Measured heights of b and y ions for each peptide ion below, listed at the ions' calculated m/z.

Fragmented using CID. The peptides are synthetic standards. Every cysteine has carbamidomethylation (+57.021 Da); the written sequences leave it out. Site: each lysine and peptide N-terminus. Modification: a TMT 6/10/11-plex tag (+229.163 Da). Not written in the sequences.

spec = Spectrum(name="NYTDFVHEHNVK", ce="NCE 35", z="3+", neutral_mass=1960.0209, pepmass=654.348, peak_mz=[344.213, 363.727, 376.276, 428.248, 475.344, 496.777, 507.276, 546.312, 553.777, 589.387, 608.324, 618.298, 619.846, 677.359, 686.828, 723.351, 726.446, 727.883, 743.849, 793.383, 809.415, 855.489, 870.419, 969.488, 992.547, 1106.547, 1235.589], relInt=[4, 18, 70, 6, 43, 35, 6, 6, 30, 100, 7, 92, 72, 5, 40, 93, 87, 34, 51, 36, 6, 31, 33, 83, 9, 16, 13], assignment=["b1", "y4^2+", "y1", "y5^2+", "y2", "y6^2+", "b2", "y7^2+", "b7^2+", "y3", "b3", "b8^2+", "y8^2+", "y9^2+", "b9^2+", "b4", "y4", "y10^2+", "b10^2+", "b11^2+", "y11^2+", "y5", "b5", "b6", "y6", "b7", "b8"])

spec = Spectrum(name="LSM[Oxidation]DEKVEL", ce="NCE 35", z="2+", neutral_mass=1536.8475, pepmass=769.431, peak_mz=[343.254, 360.213, 430.286, 481.274, 554.792, 577.322, 589.828, 598.307, 639.362, 692.349, 703.884, 717.471, 821.391, 846.513, 961.540, 1108.576, 1178.649, 1195.608, 1277.718], relInt=[14, 2, 6, 5, 6, 3, 16, 2, 26, 34, 100, 14, 7, 46, 5, 2, 1, 12, 2], assignment=["b1", "y3", "b2", "y6^2+", "y7^2+", "b3", "b6^2+", "y8^2+", "b7^2+", "b4", "b8^2+", "y4", "b5", "y5", "y6", "y7", "b6", "y8", "b7"])

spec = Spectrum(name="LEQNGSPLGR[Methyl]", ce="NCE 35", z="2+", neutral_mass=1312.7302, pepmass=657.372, peak_mz=[189.135, 246.156, 272.166, 343.254, 357.698, 359.240, 421.728, 456.293, 472.297, 486.249, 543.325, 600.355, 714.398, 771.420, 842.448, 858.452, 955.505, 971.490, 1068.589, 1125.610], relInt=[8, 5, 5, 46, 2, 11, 8, 26, 80, 7, 21, 87, 58, 21, 57, 100, 9, 65, 32, 40], assignment=["y1", "y2", "y5^2+", "b1", "y7^2+", "y3", "y8^2+", "y4", "b2", "y9^2+", "y5", "b3", "b4", "b5", "y8", "b6", "b7", "y9", "b8", "b9"])

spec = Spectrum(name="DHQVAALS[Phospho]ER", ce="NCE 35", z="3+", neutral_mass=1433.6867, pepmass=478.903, peak_mz=[175.119, 241.632, 304.162, 305.661, 345.197, 355.195, 363.663, 390.714, 413.197, 426.232, 471.160, 482.256, 482.774, 545.756, 566.273, 584.244, 610.315, 630.795, 655.281, 709.383, 726.318, 825.387], relInt=[4, 2, 17, 100, 8, 84, 3, 65, 2, 35, 4, 11, 4, 3, 1, 7, 7, 6, 16, 2, 36, 8], assignment=["y1", "b2^2+", "y2", "b3^2+", "b1", "b4^2+", "y6^2+", "b5^2+", "y7^2+", "b6^2+", "y3", "b2", "b7^2+", "y9^2+", "b8^2+", "y4", "b3", "b9^2+", "y5", "b4", "y6", "y7"])